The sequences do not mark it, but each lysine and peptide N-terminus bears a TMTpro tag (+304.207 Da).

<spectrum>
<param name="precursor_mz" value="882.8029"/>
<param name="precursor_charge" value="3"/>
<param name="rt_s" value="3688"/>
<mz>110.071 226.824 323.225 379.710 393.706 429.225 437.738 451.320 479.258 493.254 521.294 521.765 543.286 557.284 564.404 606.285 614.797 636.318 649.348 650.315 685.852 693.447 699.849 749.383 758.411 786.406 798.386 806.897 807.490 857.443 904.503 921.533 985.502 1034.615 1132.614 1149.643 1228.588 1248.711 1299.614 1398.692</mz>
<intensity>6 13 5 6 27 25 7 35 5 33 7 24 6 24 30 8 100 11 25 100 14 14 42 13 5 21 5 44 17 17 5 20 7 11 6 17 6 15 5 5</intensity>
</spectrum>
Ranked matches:
#1 SEQHAQGADAVVDLNNELK (confidence 99%)
Modifications: only the fixed ones; Mass error: -1.4 ppm; Matched intensity: 91%; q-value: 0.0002; Neutral mass: 2645.387 Da; Residues the ladder does not order: S1-E2
Explained peaks:
mz,ion
451.320,y1
564.404,y2
693.447,y3
807.490,y4
921.533,y5
1034.615,y6
1149.643,y7
1248.711,y8
521.294,b2
649.348,b3
786.406,b4
393.706,b4++
857.443,b5
429.225,b5++
985.502,b6
493.254,b6++
521.765,b7++
557.284,b8++
1228.588,b9
614.797,b9++
1299.614,b10
650.315,b10++
1398.692,b11
699.849,b11++
749.383,b12++
806.897,b13++
904.503,y5-NH3
1132.614,y7-NH3
606.285,b9-NH3++
798.386,b13-NH3++
758.411,a4
110.071,immonium H

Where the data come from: Peptides were generated by digestion with trypsin. Run on Orbitrap Fusion Lumos.